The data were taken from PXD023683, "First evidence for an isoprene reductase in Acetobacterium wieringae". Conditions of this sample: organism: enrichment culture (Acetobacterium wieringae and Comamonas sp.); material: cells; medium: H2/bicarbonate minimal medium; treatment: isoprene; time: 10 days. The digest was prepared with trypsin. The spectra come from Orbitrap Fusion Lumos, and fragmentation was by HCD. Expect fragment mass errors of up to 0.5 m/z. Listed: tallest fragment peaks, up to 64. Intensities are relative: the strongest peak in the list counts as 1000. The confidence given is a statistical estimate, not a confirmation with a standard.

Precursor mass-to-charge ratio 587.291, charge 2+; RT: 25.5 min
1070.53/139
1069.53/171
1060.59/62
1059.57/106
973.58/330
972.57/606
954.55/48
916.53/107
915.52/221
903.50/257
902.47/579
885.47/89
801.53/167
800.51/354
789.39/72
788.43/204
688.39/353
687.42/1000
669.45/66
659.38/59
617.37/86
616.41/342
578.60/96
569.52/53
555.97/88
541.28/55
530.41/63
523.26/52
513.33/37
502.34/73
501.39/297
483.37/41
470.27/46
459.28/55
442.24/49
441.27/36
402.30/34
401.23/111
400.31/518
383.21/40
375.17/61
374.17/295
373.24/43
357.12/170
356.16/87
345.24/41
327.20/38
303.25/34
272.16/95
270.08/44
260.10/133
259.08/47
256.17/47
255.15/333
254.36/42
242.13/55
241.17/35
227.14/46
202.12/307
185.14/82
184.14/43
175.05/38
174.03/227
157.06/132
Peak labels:
  303.25 y(3) +GVK
  400.31 y(4) +P
  501.39 y(5) +T
  616.41 y(6) +D
  687.42 y(7) +A
  800.51 y(8) +I
  915.52 y(9) +D
  972.57 y(10) +G
  1059.57 y(11) +S
  202.12 b(2) +NS
  259.08 b(3) +G
  374.17 b(4) +D
  383.21 y(4)-17
  483.37 y(5)-18
  669.45 y(7)-18
  954.55 y(10)-18
  184.14 b(2)-18
  185.14 b(2)-17
  241.17 b(3)-18
  242.13 b(3)-17
  356.16 b(4)-18
  357.12 b(4)-17
  470.27 b(5)-17
  541.28 b(6)-17
  174.03 a(2)
  459.28 a(5)
  578.60 p-18^2+
  375.17 b(4) iso1
  401.23 y(4) iso1
  502.34 y(5) iso1
  617.37 y(6) iso1
  688.39 y(7) iso1
  801.53 y(8) iso1
  916.53 y(9) iso1
  973.58 y(10) iso1
  1060.59 y(11) iso1
Proposed peptides:
- NSGDIADTPGVK (prob. 99%)
Molecular formula: C48H80N14O20
Calculated mass: 1172.5673 Da
Matched intensity: 69%
Cleavages seen: 9 of 11
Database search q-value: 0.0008
Stretches of unproven order: G10-K12